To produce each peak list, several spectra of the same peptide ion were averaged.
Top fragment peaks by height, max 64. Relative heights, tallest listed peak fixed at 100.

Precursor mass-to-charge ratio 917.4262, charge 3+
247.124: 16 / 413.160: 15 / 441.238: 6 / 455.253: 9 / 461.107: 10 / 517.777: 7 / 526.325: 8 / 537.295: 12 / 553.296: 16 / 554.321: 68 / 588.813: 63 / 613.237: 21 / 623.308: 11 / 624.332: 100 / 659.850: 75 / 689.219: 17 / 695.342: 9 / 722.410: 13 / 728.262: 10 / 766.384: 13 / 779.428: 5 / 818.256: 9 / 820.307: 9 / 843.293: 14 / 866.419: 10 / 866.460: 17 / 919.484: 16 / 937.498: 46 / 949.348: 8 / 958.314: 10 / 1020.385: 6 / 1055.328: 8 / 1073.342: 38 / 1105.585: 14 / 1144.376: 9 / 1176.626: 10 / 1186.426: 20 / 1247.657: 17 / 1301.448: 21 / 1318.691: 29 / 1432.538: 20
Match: AVGVNLPAGSAPAAAAPADEAEDDDDLDL (very strong)
Modified residues: none; Elemental formula: C115H180N30O48; Theoretical neutral mass: 2749.2566 Da; Intensity explained: 44%; Bond coverage: 14 of 28; Residues the ladder does not order: A1-N5, P7-A8, P12-A13, P17-E20, D23-L27, D28-L29
What each peak is:
247.124: 16 (y2) / 413.160: 15 (int(PADE)) / 441.238: 6 (b5) / 455.253: 9 (n/a) / 461.107: 10 (int(DDDD)) / 517.777: 7 (n/a) / 526.325: 8 (a6) / 537.295: 12 (b6-NH3) / 553.296: 16 (n/a) / 554.321: 68 (b6) / 588.813: 63 (n/a) / 613.237: 21 (int(PADEAE)) / 623.308: 11 (n/a) / 624.332: 100 (n/a) / 659.850: 75 (n/a) / 689.219: 17 (n/a) / 695.342: 9 (n/a) / 722.410: 13 (b8) / 728.262: 10 (n/a) / 766.384: 13 (n/a) / 779.428: 5 (b9) / 818.256: 9 (n/a) / 820.307: 9 (y7) / 843.293: 14 (n/a) / 866.419: 10 (n/a) / 866.460: 17 (b10) / 919.484: 16 (b11-H2O) / 937.498: 46 (b11) / 949.348: 8 (y8) / 958.314: 10 (n/a) / 1020.385: 6 (y9) / 1055.328: 8 (n/a) / 1073.342: 38 (n/a) / 1105.585: 14 (b13) / 1144.376: 9 (n/a) / 1176.626: 10 (b14) / 1186.426: 20 (n/a) / 1247.657: 17 (b15) / 1301.448: 21 (n/a) / 1318.691: 29 (b16) / 1432.538: 20 (y13)

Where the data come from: The biological source of the sample is Zea mays. Fragmented by CID.